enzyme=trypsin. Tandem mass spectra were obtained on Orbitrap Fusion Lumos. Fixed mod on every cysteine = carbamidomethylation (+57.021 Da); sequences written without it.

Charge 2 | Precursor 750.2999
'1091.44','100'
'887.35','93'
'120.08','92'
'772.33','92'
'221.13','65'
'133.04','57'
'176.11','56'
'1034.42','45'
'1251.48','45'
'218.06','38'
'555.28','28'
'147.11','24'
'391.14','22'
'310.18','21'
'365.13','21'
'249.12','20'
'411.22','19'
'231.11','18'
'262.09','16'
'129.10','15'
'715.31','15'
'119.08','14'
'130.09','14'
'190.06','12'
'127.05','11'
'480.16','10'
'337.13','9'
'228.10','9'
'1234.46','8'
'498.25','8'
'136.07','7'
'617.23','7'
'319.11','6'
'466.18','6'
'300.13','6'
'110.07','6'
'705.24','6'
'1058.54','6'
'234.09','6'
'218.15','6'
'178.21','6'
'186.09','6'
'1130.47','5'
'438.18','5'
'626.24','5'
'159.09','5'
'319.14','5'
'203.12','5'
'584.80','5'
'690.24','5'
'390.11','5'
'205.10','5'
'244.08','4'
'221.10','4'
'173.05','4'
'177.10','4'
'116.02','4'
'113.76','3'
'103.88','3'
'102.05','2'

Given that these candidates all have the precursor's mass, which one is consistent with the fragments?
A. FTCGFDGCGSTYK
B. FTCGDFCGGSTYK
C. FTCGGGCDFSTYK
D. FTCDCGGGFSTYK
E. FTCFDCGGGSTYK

It is A, FTCGFDGCGSTYK. The number of matched b and y ions is 14 for A, 12 for B, 10 for C, 8 for D and 9 for E.

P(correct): 99%
Peak assignments: 1091.44 -> y10 | 887.35 -> y8 | 120.08 -> imm F | 772.33 -> y7 | 221.13 -> a2 | 133.04 -> imm C(cam) | 1034.42 -> y9 | 1251.48 -> y11 | 218.06 -> internal CG | 555.28 -> y5 | 147.11 -> y1 | 391.14 -> b3-H2O | 310.18 -> y2 | 365.13 -> internal CGF | 249.12 -> b2 | 411.22 -> y3 | 231.11 -> b2-H2O | 262.09 -> internal TC | 129.10 -> y1-H2O | 715.31 -> y6 | 130.09 -> y1-NH3 | 190.06 -> internal CG-CO | 1234.46 -> y11-NH3 | 498.25 -> y4 | 136.07 -> imm Y | 617.23 -> y11-H2O++ | 319.11 -> internal TCG | 466.18 -> b4 | 234.09 -> internal TC-CO | 438.18 -> a4 | 626.24 -> y11++ | 390.11 -> internal DGCG | 205.10 -> internal GF | 244.08 -> internal TC-H2O | 173.05 -> internal DG | 177.10 -> internal GF-CO